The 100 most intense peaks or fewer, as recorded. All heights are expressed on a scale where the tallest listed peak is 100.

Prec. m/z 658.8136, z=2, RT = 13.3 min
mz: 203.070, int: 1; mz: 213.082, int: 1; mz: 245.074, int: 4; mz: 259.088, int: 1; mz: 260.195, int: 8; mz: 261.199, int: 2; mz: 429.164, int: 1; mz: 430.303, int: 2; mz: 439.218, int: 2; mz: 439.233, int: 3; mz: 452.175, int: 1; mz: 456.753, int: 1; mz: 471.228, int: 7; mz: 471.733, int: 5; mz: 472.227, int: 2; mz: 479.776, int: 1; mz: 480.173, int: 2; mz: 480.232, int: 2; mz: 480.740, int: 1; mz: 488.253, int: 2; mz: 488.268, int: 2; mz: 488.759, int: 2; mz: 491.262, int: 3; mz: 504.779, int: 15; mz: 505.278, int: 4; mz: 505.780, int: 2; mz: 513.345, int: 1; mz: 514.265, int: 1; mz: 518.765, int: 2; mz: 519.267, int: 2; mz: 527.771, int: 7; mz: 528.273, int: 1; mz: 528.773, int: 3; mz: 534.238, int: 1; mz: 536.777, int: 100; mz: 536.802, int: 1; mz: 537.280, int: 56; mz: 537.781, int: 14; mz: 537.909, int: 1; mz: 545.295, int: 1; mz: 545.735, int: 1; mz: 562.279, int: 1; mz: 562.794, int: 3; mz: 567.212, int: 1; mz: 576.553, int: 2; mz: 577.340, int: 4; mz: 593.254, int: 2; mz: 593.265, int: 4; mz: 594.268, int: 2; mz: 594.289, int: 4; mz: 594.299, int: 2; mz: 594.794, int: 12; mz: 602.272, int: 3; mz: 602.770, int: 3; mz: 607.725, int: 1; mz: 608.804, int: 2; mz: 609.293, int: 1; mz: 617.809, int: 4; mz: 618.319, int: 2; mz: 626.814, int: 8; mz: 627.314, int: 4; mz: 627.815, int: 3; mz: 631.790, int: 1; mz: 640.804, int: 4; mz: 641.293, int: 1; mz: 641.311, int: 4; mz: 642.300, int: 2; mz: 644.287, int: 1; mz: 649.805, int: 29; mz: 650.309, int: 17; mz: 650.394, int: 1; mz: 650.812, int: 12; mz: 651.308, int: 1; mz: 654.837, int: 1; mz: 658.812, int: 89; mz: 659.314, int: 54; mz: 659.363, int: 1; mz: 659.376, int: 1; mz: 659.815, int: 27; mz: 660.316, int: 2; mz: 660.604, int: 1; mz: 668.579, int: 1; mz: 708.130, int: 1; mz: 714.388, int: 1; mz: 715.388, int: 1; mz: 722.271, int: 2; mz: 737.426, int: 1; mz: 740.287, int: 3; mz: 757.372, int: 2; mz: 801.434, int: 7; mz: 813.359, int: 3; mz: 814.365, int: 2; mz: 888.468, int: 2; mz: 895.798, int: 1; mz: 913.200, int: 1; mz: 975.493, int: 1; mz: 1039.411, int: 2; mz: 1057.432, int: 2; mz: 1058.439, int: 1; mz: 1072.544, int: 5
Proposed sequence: EDPSSSHM(+15.99)GIKI
Certainty: 0.99
Alternative assignments: none close
Mods: oxidation on M8
Molecular formula: C54H89N15O21S
Share of listed intensity explained: 80%
Cleavages seen: 10 of 11
Species: Mus musculus
Measured neutral mass: 1315.613 Da
Residues whose order the peaks leave open: G9-I10
Fragment assignments:
| m/z | ion |
|---|---|
| 245.074 | b2 |
| 260.195 | y2 |
| 261.199 | y2 isotope |
| 429.164 | b4 |
| 430.303 | y4 |
| 488.253 | y9++ |
| 488.759 | y9++ isotope |
| 504.779 | y10-CH4SO++ |
| 505.278 | y10-CH4SO++ isotope |
| 505.780 | y10-CH4SO++ 2nd isotope |
| 527.771 | y10-H2O++ |
| 528.273 | y10-H2O++ isotope |
| 536.777 | y10++ |
| 537.280 | y10++ isotope |
| 537.781 | y10++ 2nd isotope |
| 577.340 | y5 |
| 593.265 | b11++ |
| 594.289 | y11++ |
| 626.814 | prec-CH4SO++ |
| 627.314 | prec-CH4SO++ isotope |
| 627.815 | prec-CH4SO++ 2nd isotope |
| 649.805 | prec-H2O++ |
| 650.309 | prec-H2O++ isotope |
| 650.812 | prec-H2O++ 2nd isotope |
| 651.308 | prec-H2O++ 3rd isotope |
| 658.812 | prec++ |
| 659.314 | prec++ isotope |
| 659.815 | prec++ 2nd isotope |
| 660.316 | prec++ 3rd isotope |
| 714.388 | y6 |
| 722.271 | b7-H2O |
| 740.287 | b7 |
| 801.434 | y7 |
| 888.468 | y8 |
| 975.493 | y9 |
| 1039.411 | b10-H2O |
| 1057.432 | b10 |
| 1058.439 | b10 isotope |
| 1072.544 | y10 |

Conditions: Organism: Mus musculus. Experimental condition: material: muscle; extract: endogenous peptide extract. There was no protease digestion in this experiment. Analysis was carried out on timsTOF HT.